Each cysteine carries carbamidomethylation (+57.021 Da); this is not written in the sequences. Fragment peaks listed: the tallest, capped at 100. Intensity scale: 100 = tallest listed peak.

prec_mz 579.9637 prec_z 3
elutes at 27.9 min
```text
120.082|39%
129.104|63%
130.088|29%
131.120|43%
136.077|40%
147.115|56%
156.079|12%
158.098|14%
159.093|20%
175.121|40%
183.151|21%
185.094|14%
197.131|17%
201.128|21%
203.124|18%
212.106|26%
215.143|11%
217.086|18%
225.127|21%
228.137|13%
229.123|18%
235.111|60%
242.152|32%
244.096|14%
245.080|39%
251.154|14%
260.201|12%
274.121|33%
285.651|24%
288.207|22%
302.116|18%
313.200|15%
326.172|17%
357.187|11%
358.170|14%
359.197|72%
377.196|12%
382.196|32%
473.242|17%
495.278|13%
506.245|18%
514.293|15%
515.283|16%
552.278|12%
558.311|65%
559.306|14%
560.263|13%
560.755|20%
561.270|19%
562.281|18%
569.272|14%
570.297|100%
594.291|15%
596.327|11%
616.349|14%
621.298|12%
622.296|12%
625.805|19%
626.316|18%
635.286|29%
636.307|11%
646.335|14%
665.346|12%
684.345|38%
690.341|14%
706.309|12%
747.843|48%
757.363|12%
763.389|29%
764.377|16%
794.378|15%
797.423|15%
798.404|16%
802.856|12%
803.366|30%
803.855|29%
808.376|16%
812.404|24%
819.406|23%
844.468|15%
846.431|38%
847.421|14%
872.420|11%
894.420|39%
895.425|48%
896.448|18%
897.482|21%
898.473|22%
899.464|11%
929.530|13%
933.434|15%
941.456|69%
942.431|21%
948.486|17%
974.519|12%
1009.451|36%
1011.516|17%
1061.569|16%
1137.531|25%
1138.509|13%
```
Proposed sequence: LMHLTSEELNPNPDK, almost certain
PTMs: none
Theoretical neutral mass: 1736.8403 Da
Mass error: +16.6 ppm
From protein: NudC domain-containing protein 1 (NUDCD1, Q96RS6)
Location: 383-397
Residues whose order the peaks leave open: L1-H3, S6-E7, P13-D14
Labelled peaks:
147.115	y_1
359.197	y_3
473.242	y_4
570.297	y_5
285.651	y_5++
684.345	y_6
797.423	y_7
622.296	y_11++
382.196	b_3
495.278	b_4
596.327	b_5
812.404	b_7
941.456	b_8
690.341	b_12++
129.104	y_1-H2O
130.088	y_1-NH3
552.278	y_5-H2O
665.346	b_6-H2O

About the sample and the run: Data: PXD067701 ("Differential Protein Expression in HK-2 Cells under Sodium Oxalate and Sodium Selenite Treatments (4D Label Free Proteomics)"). Organism of origin: Homo sapiens. Enzyme: trypsin. Instrument: Q Exactive, HCD.